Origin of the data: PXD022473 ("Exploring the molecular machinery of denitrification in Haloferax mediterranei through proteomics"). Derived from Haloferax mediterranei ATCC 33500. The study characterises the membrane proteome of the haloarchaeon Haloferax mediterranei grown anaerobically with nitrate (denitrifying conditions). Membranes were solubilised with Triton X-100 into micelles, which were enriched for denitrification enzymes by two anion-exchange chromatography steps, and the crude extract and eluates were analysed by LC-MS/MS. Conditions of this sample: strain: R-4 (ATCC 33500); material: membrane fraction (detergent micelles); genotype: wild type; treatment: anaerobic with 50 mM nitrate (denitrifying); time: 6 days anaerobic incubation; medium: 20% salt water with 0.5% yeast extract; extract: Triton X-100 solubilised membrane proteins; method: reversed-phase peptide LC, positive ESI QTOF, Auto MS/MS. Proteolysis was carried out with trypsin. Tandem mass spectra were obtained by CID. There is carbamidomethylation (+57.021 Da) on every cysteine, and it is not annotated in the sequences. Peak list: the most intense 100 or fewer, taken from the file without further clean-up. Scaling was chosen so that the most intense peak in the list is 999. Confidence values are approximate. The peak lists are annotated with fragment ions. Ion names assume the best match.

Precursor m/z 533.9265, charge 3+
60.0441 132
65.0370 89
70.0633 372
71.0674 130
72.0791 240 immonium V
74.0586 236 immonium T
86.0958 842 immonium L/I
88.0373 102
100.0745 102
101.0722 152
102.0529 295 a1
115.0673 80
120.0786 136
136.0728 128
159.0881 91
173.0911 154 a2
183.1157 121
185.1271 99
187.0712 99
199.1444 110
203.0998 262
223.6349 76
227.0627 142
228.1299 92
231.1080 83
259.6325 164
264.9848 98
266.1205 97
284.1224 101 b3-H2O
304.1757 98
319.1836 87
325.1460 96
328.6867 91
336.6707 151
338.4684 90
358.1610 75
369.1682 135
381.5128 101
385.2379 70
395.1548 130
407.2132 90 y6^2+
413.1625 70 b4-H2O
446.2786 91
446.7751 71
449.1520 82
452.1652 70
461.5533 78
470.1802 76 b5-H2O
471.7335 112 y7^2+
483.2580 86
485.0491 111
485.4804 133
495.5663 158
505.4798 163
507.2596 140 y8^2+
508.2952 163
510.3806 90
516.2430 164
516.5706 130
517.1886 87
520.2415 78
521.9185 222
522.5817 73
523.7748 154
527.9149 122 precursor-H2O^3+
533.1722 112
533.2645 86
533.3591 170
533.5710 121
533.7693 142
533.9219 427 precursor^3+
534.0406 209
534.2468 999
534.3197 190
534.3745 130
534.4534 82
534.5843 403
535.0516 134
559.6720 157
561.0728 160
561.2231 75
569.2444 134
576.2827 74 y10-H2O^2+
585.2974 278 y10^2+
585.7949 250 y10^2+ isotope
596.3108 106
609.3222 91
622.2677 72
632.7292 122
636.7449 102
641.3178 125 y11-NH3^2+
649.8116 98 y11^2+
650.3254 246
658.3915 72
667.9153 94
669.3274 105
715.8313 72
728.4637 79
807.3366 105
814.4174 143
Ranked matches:
  EATEGVAEAMHWLR (0.90)
Modified residues: none
Formula: C69H106N20O22S
Calculated mass: 1598.7511 Da
Precursor mass error: +4.1 ppm
Share of listed intensity explained: 25%
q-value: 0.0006
From protein: GTP-binding protein (gbp3, I3R8Y6)
Species: Haloferax mediterranei
Residues the ladder does not order: E1-T3, G5-V6, A9-R14